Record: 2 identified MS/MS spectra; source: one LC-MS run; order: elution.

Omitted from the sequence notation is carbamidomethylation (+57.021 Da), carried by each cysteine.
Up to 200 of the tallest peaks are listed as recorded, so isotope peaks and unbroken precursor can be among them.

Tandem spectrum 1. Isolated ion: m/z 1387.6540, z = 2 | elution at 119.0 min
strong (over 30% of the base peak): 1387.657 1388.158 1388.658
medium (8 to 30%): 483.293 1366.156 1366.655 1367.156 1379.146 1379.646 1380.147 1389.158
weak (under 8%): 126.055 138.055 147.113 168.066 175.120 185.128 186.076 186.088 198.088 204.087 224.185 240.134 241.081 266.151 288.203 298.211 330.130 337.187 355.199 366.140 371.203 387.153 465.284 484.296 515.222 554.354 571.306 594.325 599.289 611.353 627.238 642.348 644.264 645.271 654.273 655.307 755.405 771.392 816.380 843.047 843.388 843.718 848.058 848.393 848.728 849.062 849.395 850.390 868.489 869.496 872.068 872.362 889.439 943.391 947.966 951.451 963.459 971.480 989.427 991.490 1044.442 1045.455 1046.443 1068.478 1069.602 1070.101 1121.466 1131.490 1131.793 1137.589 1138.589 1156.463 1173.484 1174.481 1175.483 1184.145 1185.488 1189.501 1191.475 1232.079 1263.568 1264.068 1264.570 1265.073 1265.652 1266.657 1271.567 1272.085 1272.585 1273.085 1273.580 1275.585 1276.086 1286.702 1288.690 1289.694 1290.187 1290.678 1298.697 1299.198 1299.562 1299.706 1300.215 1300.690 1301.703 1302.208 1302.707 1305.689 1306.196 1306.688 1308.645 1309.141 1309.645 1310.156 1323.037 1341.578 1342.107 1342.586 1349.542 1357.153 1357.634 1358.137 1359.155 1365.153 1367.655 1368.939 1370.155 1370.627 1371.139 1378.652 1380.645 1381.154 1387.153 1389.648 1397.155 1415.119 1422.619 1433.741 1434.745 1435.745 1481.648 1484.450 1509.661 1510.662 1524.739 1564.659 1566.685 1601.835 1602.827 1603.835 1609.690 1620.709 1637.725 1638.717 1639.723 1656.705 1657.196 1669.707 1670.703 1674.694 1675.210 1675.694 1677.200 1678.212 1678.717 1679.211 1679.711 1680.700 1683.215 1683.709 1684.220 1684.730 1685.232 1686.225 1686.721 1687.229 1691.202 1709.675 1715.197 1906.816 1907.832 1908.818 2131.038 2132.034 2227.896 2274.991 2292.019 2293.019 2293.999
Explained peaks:
p^2+ isotope	1388.158
p^2+ 2nd isotope	1388.658
p^2+	1387.657
p-NH3^2+ isotope	1379.646
p^2+ 3rd isotope	1389.158
p-NH3^2+ 2nd isotope	1380.147
p-NH3^2+	1379.146
y5	483.293
p-NH3^2+ 3rd isotope	1380.645
b10	1173.484
y9	868.489
y5 isotope	484.296
y12	1137.589
b5	644.264
b12	1341.578
y27^2+ isotope	1309.141
b16	1637.725
y27^2+	1308.645
p-H2O^2+	1378.652
y18	1601.835
b23 isotope	2293.019
y18 isotope	1602.827
y16	1433.741
b10 isotope	1174.481
b12 isotope	1342.586
b23	2292.019
y12 isotope	1138.589
b16 isotope	1638.717
b19 isotope	1907.832
b19	1906.816
y27^2+ 2nd isotope	1309.645
PAPA internal	337.187
y9 isotope	869.496
y16 isotope	1434.745
y18 2nd isotope	1603.835
b4	515.222
PAP internal	266.151
b16 2nd isotope	1639.723
b10 2nd isotope	1175.483
y8	755.405
y14	1265.652
b7	872.362
b10-NH3	1156.463
b9	1044.442
y27^2+ 3rd isotope	1310.156
y6	611.353
b5 isotope	645.271
y16 2nd isotope	1435.745
b23-NH3	2274.991
y23	2131.038
y23 isotope	2132.034
b5-NH3	627.238
b8	943.391
y1	147.113
y6-NH3	594.325
AEE internal	330.130
b14 isotope	1510.662
b16-NH3	1620.709
y14 isotope	1266.657
b15	1566.685
b14	1509.661
APA internal	240.134
Assignment: [Carbamyl]-DRAEEPMATEPAPAGAPGDLGSQPPAAK
Probability: 99%
Elemental formula: C116H184N34O43S; Precursor error: -1.5 ppm; Taxon: Homo sapiens

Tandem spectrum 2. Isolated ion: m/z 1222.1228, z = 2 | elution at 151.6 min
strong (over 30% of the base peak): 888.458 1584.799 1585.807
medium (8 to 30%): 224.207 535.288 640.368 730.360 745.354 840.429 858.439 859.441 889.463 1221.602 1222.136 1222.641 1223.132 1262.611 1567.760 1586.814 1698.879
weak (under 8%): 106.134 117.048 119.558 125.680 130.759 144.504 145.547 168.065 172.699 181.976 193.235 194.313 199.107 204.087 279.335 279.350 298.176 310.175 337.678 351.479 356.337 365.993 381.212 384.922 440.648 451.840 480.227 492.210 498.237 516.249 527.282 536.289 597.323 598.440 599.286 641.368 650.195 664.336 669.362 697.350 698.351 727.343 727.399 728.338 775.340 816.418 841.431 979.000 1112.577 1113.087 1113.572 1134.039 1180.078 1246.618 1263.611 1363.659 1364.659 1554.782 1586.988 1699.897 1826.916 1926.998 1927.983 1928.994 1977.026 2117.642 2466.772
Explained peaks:
y14	1584.799
y14 isotope	1585.807
y7	888.458
b8	858.439
y14 2nd isotope	1586.814
b8-H2O	840.429
y4	535.288
y7 isotope	889.463
b8 isotope	859.441
PTVTQI internal	640.368
y14-NH3	1567.760
b7	745.354
y17	1926.998
b8-H2O isotope	841.431
b15	1554.782
b5-H2O	498.237
y20^2+ isotope	1113.087
b7-H2O	727.343
b5	516.249
y20^2+	1112.577
PTVTQ internal	527.282
y4 isotope	536.289
PTVTQI internal isotope	641.368
PTV internal	298.176
b6-H2O	599.286
PT internal	199.107
y2	310.175
Assignment: SMPTVTQIPLEGSNVPQQPQYK with an M+1 precursor
Probability: 90%
Elemental formula: C107H172N28O35S; Taxon: Homo sapiens

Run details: organism=Homo sapiens. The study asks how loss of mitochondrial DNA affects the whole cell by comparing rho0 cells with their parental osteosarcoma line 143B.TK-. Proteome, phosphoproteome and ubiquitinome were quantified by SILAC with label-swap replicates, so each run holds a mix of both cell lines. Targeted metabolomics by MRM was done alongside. Conditions of this sample: material: cells; strain: 143B.TK- and its rho0 derivative (mixed); method: SILAC labelling, Q Exactive; silac mix: rho0 cells versus parental 143B.TK- cells. The protease used was trypsin. Fragmentation mode: HCD.